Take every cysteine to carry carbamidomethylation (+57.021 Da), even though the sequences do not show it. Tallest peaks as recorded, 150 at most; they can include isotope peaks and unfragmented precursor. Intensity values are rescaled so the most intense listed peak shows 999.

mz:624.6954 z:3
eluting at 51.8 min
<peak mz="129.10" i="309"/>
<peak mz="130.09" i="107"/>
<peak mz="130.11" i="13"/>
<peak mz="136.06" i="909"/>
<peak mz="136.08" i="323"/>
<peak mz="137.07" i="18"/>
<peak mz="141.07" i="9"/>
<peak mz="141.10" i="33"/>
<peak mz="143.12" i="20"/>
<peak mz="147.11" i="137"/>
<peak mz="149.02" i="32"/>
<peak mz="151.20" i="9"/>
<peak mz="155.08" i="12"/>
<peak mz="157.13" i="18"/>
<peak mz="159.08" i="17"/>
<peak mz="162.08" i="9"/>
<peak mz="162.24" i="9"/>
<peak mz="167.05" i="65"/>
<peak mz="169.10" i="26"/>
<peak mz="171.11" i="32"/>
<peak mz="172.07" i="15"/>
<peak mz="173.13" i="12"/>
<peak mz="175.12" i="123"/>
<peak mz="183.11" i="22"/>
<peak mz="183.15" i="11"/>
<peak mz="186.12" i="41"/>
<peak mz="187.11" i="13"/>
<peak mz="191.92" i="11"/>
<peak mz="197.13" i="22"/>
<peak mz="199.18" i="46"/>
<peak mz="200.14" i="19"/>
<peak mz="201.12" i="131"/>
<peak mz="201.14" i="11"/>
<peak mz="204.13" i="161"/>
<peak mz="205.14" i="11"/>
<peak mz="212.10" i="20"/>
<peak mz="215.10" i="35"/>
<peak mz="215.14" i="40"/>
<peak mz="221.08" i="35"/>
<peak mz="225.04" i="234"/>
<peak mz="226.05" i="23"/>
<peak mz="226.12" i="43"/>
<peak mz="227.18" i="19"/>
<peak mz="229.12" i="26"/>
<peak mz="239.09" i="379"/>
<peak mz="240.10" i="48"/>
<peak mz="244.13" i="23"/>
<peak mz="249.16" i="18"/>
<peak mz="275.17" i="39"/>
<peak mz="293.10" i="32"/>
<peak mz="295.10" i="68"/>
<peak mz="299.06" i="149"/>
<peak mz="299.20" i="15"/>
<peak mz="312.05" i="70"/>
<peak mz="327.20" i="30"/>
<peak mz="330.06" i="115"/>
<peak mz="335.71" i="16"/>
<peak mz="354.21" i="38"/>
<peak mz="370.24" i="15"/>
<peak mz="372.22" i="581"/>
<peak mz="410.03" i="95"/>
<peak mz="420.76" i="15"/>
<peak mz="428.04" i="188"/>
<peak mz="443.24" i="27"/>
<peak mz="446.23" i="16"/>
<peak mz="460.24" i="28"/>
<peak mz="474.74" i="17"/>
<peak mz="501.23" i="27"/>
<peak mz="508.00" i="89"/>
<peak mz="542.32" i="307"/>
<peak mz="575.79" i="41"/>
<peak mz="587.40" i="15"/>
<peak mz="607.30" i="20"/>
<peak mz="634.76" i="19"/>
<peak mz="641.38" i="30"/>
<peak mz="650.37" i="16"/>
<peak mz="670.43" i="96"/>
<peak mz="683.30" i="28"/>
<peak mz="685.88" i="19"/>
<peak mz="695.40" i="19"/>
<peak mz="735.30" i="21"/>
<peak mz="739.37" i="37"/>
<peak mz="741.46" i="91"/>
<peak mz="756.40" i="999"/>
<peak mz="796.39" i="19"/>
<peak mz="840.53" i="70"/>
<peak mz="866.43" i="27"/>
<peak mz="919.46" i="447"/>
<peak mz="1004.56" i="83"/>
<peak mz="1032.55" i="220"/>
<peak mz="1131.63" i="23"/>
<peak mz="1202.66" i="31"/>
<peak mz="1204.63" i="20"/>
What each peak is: {"147.11": "y1 +K", "204.13": "y2 +G", "275.17": "y3 +A", "372.22": "y4 +P", "670.43": "y7 +KGI", "335.71": "y7++", "741.46": "y8 +A", "840.53": "y9 +V", "443.24": "b4", "641.38": "b6 +VV", "756.40": "b7 +D", "919.46": "b8 +Y", "460.24": "b8++", "1032.55": "b9 +L", "1202.66": "b11 +VA", "129.10": "y1-H2O", "130.09": "y1-NH3", "186.12": "y2-H2O", "187.11": "y2-NH3", "354.21": "y4-H2O", "327.20": "y7-NH3++", "739.37": "b7-NH3", "685.88": "b13-NH3++", "141.10": "int(PA-CO)", "143.12": "int(VA-CO)", "169.10": "int(PA)", "171.11": "int(VA)", "200.14": "int(AK)", "215.10": "int(VD)", "226.12": "int(PAG)", "370.24": "int(AKGI)", "136.08": "immonium Y", "130.11": "y1-H2O 13C", "205.14": "y2 13C"}
Sequence: RAQSVVDYLVAKGIPAGK
Conf.: high, 99%
PTMs: none
Chemical formula: C84H142N24O24
Monoisotopic mass: 1871.0629 Da
Bond coverage: 11 of 17
Neutral mass: 1871.064 Da
Residues the ladder does not order: R1-S4, K12-I14

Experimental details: Proteolytic enzyme: trypsin.